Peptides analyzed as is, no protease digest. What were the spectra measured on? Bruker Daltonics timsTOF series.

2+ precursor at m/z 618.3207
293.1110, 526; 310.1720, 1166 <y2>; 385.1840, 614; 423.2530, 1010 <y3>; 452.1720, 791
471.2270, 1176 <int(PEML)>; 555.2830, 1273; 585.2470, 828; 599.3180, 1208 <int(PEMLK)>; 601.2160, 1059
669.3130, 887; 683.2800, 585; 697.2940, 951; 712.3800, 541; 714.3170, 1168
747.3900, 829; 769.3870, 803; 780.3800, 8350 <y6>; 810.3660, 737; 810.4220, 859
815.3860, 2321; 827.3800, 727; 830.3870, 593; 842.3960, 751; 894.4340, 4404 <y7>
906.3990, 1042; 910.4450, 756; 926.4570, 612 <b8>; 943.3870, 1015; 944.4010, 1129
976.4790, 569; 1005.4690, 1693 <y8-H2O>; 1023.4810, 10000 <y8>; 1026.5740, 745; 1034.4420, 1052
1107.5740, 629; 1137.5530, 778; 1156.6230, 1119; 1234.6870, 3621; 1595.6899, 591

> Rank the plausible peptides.
1. VIENPEMLKY	99%

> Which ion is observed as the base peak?
It is y8 at m/z 1023.4810: the last 8 residues (ENPEMLKY), charge 1+.

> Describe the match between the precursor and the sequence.
Since the calculated m/z is 618.3207, the error works out to +0.1 ppm.